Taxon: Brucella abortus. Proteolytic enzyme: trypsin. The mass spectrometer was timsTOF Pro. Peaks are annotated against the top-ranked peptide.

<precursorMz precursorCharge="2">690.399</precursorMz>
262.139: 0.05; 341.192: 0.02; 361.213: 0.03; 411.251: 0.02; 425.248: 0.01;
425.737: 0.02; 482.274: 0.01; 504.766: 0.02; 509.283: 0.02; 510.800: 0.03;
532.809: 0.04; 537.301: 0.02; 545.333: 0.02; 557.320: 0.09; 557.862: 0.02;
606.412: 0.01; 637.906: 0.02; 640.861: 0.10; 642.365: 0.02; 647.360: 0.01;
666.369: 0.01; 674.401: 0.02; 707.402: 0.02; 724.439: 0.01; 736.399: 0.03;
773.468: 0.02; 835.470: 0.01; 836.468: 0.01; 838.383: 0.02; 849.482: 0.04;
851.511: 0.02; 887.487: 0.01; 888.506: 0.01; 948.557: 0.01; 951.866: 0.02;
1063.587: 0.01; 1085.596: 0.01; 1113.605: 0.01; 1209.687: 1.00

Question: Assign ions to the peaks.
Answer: 262.139 is y2, 361.213 is y3, 537.301 is int. PPKDV, 545.333 is y5, 640.861 is y12++, 707.402 is b7, 835.470 is b8, 887.487 is y8, 888.506 is b9-H2O, 1209.687 is y11

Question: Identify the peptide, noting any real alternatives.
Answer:
1. VAPPKDVQALVDK | confident

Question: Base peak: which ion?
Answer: m/z 1209.687 represents y11, namely the last 11 residues (PPKDVQALVDK), charge 1+.

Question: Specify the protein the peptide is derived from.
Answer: Xaa-Pro dipeptidyl-peptidase-like domain-containing protein (BruAb1_0938, Q57DI2), residues 159 to 171.

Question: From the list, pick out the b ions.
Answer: b7 and b8.

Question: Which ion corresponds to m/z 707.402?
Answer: m/z 707.402 is labelled b7, which refers to the first 7 residues (VAPPKDV), charge 1+.